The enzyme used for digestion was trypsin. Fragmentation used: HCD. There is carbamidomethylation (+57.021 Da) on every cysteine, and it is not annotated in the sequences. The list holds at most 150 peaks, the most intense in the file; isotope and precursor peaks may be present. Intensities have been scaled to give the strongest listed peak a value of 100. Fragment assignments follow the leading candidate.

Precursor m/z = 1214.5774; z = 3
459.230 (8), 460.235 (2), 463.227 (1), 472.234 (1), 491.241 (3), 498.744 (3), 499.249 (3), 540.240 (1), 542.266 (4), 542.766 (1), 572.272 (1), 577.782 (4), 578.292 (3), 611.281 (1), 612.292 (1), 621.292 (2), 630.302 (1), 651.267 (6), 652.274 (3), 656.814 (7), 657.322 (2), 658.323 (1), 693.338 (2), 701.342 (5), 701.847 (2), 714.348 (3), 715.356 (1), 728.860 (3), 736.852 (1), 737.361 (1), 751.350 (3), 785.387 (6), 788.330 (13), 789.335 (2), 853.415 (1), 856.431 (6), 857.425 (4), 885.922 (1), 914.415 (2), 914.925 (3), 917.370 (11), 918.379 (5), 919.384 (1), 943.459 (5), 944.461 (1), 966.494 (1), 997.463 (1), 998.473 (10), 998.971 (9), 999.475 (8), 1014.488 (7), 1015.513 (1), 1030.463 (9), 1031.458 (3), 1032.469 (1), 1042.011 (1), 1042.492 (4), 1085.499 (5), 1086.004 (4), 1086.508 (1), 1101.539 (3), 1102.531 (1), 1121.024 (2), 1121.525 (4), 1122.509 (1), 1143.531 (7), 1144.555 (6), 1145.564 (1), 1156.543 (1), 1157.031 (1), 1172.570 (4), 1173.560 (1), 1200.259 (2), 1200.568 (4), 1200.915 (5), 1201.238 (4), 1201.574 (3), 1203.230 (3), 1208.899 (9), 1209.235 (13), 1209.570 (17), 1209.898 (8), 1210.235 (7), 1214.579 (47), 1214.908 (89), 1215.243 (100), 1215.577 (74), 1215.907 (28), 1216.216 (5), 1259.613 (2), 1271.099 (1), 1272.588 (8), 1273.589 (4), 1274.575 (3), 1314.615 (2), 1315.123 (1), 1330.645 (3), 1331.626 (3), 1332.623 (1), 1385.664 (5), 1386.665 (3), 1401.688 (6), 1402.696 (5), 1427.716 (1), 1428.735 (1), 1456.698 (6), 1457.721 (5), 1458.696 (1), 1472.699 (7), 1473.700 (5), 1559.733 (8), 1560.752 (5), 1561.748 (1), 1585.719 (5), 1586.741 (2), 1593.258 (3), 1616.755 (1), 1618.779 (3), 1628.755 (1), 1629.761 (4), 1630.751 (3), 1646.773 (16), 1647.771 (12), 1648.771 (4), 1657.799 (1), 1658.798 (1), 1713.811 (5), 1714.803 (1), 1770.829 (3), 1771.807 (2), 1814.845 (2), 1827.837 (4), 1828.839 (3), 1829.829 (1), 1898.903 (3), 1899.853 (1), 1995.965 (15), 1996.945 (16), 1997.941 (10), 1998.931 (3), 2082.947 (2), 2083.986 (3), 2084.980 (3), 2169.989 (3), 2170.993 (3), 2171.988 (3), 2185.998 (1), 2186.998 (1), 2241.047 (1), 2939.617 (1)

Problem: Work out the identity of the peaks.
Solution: 491.241 = y4; 651.267 = y5; 788.330 = y6; 917.370 = y7; 1030.463 = y8; 1143.531 = y9; 572.272 = y9++; 1272.588 = y10; 1385.664 = y11; 693.338 = y11++; 1456.698 = y12; 728.860 = y12++; 1585.719 = y13; 1713.811 = y15; 1770.829 = y16; 885.922 = y16++; 1827.837 = y17; 914.415 = y17++; 1898.903 = y18; 1995.965 = y19; 998.473 = y19++; 2082.947 = y20; 2169.989 = y21; 1085.499 = y21++; 2241.047 = y22; 1121.024 = y22++; 1156.543 = y23++; 1271.099 = y26++; 1314.615 = y27++; 459.230 = b4; 714.348 = b7; 785.387 = b8; 856.431 = b9; 943.459 = b10; 472.234 = b10++; 1014.488 = b11; 1101.539 = b12; 1172.570 = b13; 1259.613 = b14; 630.302 = b14++; 1330.645 = b15; 1401.688 = b16; 701.342 = b16++; 1472.699 = b17; 736.852 = b17++; 1559.733 = b18; 1646.773 = b19; 1814.845 = b21; 2185.998 = b26; 1427.716 = b32++; 1618.779 = y35-H2O++; 463.227 = b10-H2O++; 997.463 = b11-NH3; 498.744 = b11-H2O++; 542.266 = b12-H2O++; 577.782 = b13-H2O++; 621.292 = b14-H2O++; 656.814 = b15-H2O++; 1628.755 = b19-H2O; 1629.761 = b19-NH3; 1208.899 = p-NH3+++; 1214.579 = p+++; 460.235 = b4 13C; 499.249 = b11-H2O++ 13C; 542.766 = b12-H2O++ 13C; 652.274 = y5 13C; 701.847 = b16++ 13C; 715.356 = b7 13C; 789.335 = y6 13C; 914.925 = y17++ 13C; 918.379 = y7 13C; 919.384 = y7 13C2; 944.461 = b10 13C; 998.971 = y19++ 13C; 999.475 = y19++ 13C2; 1031.458 = y8 13C; 1032.469 = y8 13C2; 1086.004 = y21++ 13C; 1086.508 = y21++ 13C2; 1121.525 = y22++ 13C; 1209.235 = p-NH3+++ 13C; 1209.570 = p-NH3+++ 13C2; 1209.898 = p-NH3+++ 13C3; 1214.908 = p+++ 13C; 1215.243 = p+++ 13C2; 1215.577 = p+++ 13C3; 1273.589 = y10 13C; 1315.123 = y27++ 13C; 1386.665 = y11 13C; 1402.696 = b16 13C; 1473.700 = b17 13C; 1630.751 = b19-NH3 13C; 1647.771 = b19 13C; 1648.771 = b19 13C2; 1714.803 = y15 13C; 1828.839 = y17 13C; 1829.829 = y17 13C2; 2170.993 = y21 13C; 2171.988 = y21 13C2; 2186.998 = b26 13C

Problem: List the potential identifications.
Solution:
  [+43.0058]-RSTAPSAAASASASAAASSPAGGGAEALELLEHCGVCR, 0.99

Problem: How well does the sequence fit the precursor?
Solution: Compared with the calculated m/z (1214.5725), the error amounts to +4.0 ppm.

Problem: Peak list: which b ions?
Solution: b4, b7, b8, b9, b10, b11, b12, b13, b14, b15, b16, b17, b18, b19, b21, b26 and b32.